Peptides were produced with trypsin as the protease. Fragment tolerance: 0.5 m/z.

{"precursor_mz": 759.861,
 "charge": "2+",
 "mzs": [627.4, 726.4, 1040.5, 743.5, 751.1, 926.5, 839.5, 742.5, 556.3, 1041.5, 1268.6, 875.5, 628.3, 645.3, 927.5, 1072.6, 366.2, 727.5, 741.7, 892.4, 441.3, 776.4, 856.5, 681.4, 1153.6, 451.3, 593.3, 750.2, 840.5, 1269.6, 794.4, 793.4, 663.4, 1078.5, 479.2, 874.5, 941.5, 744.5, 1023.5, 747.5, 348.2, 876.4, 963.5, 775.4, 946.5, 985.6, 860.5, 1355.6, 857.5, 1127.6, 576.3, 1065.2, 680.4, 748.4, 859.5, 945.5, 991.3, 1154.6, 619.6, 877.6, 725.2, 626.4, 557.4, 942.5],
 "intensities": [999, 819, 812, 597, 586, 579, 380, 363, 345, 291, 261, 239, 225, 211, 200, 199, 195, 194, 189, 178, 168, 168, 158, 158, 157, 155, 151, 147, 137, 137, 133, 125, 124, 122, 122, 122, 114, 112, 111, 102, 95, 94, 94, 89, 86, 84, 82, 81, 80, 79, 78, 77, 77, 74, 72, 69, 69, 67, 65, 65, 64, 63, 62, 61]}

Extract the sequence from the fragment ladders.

The neutral mass calculated from the precursor m/z 759.861 and charge 2+ is 1517.707 Da.

y ions in order from the C-terminus, measured from water plus a proton (19.018):
y(n) 441.3: +422.3 = an unresolved gap
y(n) 556.3: +115.0 = D
y(n) 627.4: +71.1 = A
y(n) 726.4: +99.0 = V
y(n) 839.5: +113.1 = L/I
y(n) 926.5: +87.0 = S
y(n) 1040.5: +114.0 = N
y(n) 1153.6: +113.1 = L/I
y(n) 1268.6: +115.0 = D
The gap from the last y ion to the whole peptide (MH+) is 250.1, which corresponds to tentatively H + L/I, or S + Y, order unknown

From the N-terminus, the b series, with one proton (1.007) as its origin:
b(n) 366.2: +365.2 = an unresolved gap
b(n) 479.2: +113.0 = L/I
b(n) 593.3: +114.1 = N
b(n) 680.4: +87.1 = S
b(n) 793.4: +113.0 = L/I
b(n) 892.4: +99.0 = V
b(n) 963.5: +71.1 = A
b(n) 1078.5: +115.0 = D
From the end of the b ladder to the whole peptide (MH+, less water): 422.2 = an unresolved gap

These steps get as far as {250.1}DLNSLVAD{422.3}, leaving the gaps open. Any L could be I.

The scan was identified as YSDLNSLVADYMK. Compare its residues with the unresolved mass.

250.1: YS, 250.095 by calculation
422.3: YMK, 422.199 by calculation
Calculated mass 1517.707 Da; observed 1517.707 Da.

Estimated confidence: very strong
Peak assignments:
| m/z | ion |
|---|---|
| 441.3 | y(3) |
| 556.3 | y(4) |
| 627.4 | y(5) |
| 726.4 | y(6) |
| 839.5 | y(7) |
| 926.5 | y(8) |
| 1040.5 | y(9) |
| 1153.6 | y(10) |
| 1268.6 | y(11) |
| 366.2 | b(3) |
| 479.2 | b(4) |
| 593.3 | b(5) |
| 680.4 | b(6) |
| 793.4 | b(7) |
| 892.4 | b(8) |
| 963.5 | b(9) |
| 1078.5 | b(10) |
| 1023.5 | y(9)-NH3 |
| 348.2 | b(3)-H2O |
| 576.3 | b(5)-NH3 |
| 663.4 | b(6)-NH3 |
| 775.4 | b(7)-H2O |
| 776.4 | b(7)-NH3 |
| 874.5 | b(8)-H2O |
| 875.5 | b(8)-NH3 |
| 945.5 | b(9)-H2O |
| 946.5 | b(9)-NH3 |
| 451.3 | a(4) |
| 1355.6 | y(12) or b(12)-NH3 |
| 751.1 | precursor-H2O^2+ |
| 557.4 | y(4) isotope |
| 628.3 | y(5) isotope |
| 727.5 | y(6) isotope |
| 840.5 | y(7) isotope |
| 876.4 | b(8)-NH3 isotope |
| 927.5 | y(8) isotope |
| 1041.5 | y(9) isotope |
| 1154.6 | y(10) isotope |
| 1269.6 | y(11) isotope |